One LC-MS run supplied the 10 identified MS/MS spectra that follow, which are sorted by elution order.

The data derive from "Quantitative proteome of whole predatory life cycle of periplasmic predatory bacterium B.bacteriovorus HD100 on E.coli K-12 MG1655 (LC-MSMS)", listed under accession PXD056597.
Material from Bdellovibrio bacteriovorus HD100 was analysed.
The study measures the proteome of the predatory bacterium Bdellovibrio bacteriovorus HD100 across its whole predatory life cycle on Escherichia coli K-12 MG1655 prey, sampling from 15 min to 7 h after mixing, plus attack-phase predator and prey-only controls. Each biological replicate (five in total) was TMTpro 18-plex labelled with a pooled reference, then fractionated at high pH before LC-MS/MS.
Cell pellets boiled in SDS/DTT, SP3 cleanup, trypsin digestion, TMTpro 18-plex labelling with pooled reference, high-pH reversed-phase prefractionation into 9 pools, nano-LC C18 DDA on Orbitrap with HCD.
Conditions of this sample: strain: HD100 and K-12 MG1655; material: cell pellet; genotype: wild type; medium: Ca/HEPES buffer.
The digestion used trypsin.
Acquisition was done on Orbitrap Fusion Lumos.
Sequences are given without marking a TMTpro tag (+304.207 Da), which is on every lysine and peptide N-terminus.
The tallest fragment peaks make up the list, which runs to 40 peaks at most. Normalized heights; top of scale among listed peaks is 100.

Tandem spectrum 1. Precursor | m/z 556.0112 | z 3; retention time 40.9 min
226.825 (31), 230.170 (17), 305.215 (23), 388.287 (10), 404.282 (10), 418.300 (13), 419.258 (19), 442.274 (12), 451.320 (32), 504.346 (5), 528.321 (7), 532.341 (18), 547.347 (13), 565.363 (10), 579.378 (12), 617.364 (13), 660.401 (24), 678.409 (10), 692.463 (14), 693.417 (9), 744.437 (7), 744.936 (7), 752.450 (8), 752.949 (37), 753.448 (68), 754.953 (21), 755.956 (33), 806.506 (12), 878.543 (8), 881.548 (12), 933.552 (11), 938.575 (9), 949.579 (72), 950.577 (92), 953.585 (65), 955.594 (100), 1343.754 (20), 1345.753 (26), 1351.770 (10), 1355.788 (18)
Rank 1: VQQNATLRK (prob. 90%)
Annotation: 451.320 -> y1, 404.282 -> b1, 532.341 -> b2, 660.401 -> b3, 504.346 -> a2, 305.215 -> cleaved tag

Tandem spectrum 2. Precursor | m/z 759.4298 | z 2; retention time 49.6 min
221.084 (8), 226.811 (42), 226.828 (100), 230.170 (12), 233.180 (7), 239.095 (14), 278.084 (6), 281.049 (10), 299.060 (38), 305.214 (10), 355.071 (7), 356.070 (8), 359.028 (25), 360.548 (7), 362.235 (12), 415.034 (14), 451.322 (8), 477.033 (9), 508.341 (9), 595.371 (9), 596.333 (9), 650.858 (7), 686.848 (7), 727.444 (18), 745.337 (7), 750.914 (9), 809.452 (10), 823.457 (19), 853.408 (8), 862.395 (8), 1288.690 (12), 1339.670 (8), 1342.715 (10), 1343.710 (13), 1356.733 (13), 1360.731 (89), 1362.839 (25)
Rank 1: GFSVNNSGK (prob. 90%)
Annotation: 451.322 -> y1, 508.341 -> y2, 595.371 -> y3, 823.457 -> y5, 362.235 -> b1, 596.333 -> b3, 809.452 -> b5, 750.914 -> parent-NH3++, 305.214 -> cleaved tag

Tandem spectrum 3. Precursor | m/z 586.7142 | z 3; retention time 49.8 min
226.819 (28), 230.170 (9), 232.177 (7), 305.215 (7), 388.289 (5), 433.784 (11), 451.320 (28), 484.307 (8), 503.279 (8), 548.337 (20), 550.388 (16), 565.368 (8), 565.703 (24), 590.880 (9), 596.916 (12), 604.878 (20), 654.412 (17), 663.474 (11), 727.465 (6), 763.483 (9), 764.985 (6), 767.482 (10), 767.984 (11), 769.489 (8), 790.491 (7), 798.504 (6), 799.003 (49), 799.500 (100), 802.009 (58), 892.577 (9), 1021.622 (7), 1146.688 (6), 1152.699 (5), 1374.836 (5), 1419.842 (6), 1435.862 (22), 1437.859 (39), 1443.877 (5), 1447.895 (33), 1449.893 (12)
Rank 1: KETQLVK (prob. 99%)
Annotation: 451.320 -> y1, 550.388 -> y2, 663.474 -> y3, 892.577 -> y5, 1021.622 -> y6, 433.784 -> b2++, 484.307 -> b3++, 548.337 -> b4++, 604.878 -> b5++, 654.412 -> b6++, 305.215 -> cleaved tag

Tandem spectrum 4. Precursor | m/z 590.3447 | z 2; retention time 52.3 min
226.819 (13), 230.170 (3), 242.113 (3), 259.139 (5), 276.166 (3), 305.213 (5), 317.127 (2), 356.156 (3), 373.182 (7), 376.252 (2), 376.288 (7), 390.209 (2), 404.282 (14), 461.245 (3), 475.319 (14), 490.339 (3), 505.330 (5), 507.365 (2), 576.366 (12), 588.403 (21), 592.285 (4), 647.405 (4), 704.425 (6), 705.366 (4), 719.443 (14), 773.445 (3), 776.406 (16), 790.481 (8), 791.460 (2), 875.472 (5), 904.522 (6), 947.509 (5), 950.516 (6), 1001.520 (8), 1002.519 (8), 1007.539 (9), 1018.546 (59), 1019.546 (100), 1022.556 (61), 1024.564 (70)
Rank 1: VAIMANTR (prob. 99%)
Annotation: 276.166 -> y2, 390.209 -> y3, 461.245 -> y4, 592.285 -> y5, 705.366 -> y6, 776.406 -> y7, 404.282 -> b1, 475.319 -> b2, 588.403 -> b3, 719.443 -> b4, 790.481 -> b5, 904.522 -> b6, 259.139 -> y2-NH3, 373.182 -> y3-NH3, 376.288 -> a1, 317.127 -> int. MAN, 305.213 -> cleaved tag

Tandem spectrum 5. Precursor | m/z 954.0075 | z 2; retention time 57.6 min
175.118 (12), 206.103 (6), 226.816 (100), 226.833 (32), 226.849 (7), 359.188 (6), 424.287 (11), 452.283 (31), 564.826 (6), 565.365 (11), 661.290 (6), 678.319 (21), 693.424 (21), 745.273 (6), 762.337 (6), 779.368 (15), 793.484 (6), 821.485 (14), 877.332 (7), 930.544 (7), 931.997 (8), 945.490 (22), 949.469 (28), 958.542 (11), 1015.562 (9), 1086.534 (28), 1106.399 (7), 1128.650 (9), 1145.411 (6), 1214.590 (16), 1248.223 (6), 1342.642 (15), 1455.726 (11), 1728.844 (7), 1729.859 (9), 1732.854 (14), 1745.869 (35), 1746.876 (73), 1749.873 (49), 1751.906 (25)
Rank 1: FLQQHGITPNYER (prob. 99%)
Annotation: 175.118 -> y1, 678.319 -> y5, 779.368 -> y6, 949.469 -> y8, 1086.534 -> y9, 1214.590 -> y10, 1342.642 -> y11, 1455.726 -> y12, 452.283 -> b1, 565.365 -> b2, 693.424 -> b3, 821.485 -> b4, 958.542 -> b5, 1015.562 -> b6, 1128.650 -> b7, 564.826 -> b7++, 661.290 -> y5-NH3, 762.337 -> y6-NH3, 424.287 -> a1, 793.484 -> a4, 930.544 -> a5, 945.490 -> parent-NH3++

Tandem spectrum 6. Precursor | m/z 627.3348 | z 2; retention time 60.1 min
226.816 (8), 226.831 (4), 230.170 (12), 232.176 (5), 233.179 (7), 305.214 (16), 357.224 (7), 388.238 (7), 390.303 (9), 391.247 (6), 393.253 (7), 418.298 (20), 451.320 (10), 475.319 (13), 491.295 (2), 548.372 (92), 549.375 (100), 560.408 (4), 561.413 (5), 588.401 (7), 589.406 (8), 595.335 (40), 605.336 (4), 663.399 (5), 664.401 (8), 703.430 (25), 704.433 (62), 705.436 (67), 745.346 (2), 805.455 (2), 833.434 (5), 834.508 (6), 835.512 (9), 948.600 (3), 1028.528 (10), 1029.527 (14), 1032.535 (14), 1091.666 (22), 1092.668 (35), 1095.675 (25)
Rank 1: WNIDM(ox)VR (prob. 90%)
Annotation: 491.295 -> b1, 605.336 -> b2, 833.434 -> b4, 357.224 -> y3-CH4SO, 805.455 -> a4, 595.335 -> parent-CH4SO++, 305.214 -> cleaved tag

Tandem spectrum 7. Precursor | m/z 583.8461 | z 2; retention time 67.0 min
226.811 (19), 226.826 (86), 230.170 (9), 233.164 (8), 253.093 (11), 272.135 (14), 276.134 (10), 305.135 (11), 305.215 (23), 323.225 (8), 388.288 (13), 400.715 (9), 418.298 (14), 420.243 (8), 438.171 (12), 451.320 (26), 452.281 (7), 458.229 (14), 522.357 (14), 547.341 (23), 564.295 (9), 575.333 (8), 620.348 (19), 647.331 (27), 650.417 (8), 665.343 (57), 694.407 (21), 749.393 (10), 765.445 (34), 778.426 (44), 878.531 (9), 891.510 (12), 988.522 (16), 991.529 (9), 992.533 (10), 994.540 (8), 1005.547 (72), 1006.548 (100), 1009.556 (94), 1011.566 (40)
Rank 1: LEFAINR (prob. 98%)
Annotation: 620.348 -> y5, 749.393 -> y6, 418.298 -> b1, 547.341 -> b2, 694.407 -> b3, 765.445 -> b4, 878.531 -> b5, 272.135 -> y2-NH3, 575.333 -> parent-NH3++, 305.215 -> cleaved tag

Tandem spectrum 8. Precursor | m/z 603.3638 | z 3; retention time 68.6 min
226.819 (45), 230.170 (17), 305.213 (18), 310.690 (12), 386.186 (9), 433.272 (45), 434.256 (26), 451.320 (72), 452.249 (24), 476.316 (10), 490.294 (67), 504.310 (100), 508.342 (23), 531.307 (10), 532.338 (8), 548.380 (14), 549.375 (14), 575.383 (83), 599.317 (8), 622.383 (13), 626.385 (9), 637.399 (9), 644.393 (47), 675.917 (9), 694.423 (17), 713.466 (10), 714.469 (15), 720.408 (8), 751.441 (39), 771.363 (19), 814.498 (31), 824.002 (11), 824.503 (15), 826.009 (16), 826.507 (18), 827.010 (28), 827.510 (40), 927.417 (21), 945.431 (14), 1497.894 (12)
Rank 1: EPIIGLTGTNGK (prob. 99%)
Annotation: 451.320 -> y1, 508.342 -> y2, 622.383 -> y3, 434.256 -> b1, 531.307 -> b2, 644.393 -> b3, 814.498 -> b5, 626.385 -> b3-H2O, 305.213 -> cleaved tag
Apparently also in the isolation window: M(ox)FDGSSIGGWK/3 at m/z 603.65, with 599.317 -> b2, 637.399 -> y2, 694.423 -> y3, 751.441 -> y4, 771.363 -> b4, 945.431 -> b6

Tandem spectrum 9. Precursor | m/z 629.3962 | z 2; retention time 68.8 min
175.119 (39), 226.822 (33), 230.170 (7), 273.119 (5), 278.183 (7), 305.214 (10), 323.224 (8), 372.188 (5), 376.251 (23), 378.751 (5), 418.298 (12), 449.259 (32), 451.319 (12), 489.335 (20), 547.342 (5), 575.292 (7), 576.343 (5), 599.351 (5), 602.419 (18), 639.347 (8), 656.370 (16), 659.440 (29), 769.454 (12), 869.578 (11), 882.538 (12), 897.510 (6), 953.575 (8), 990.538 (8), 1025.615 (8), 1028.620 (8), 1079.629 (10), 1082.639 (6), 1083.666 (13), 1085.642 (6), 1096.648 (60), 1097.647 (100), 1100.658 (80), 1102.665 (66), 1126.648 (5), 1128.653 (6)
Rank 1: ALIGPIVDR (prob. 99%)
Annotation: 175.119 -> y1, 599.351 -> y5, 656.370 -> y6, 769.454 -> y7, 882.538 -> y8, 376.251 -> b1, 489.335 -> b2, 602.419 -> b3, 659.440 -> b4, 869.578 -> b6, 1083.666 -> b8, 273.119 -> y2-NH3, 372.188 -> y3-NH3, 639.347 -> y6-NH3, 305.214 -> cleaved tag

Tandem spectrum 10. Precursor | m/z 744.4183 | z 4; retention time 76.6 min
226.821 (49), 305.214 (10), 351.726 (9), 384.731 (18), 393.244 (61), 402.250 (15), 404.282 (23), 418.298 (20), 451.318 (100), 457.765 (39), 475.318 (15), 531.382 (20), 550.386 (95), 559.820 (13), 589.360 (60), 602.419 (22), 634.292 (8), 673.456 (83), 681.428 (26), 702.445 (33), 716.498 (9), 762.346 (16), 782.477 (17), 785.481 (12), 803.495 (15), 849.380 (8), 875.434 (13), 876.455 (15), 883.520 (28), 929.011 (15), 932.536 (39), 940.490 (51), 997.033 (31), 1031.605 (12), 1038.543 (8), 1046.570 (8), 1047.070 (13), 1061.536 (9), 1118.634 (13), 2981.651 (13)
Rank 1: VANLTEVSPGINHDQIVTTMVK (prob. 99%)
Annotation: 451.318 -> y1, 550.386 -> y2, 681.428 -> y3, 782.477 -> y4, 883.520 -> y5, 929.011 -> y14++, 404.282 -> b1, 475.318 -> b2, 589.360 -> b3, 702.445 -> b4, 803.495 -> b5, 932.536 -> b6, 1031.605 -> b7, 1118.634 -> b8, 876.455 -> b14++, 940.490 -> b15++, 997.033 -> b16++, 1046.570 -> b17++, 785.481 -> b5-H2O, 634.292 -> int. PGINHD, 305.214 -> cleaved tag, 1047.070 -> b17++ 13C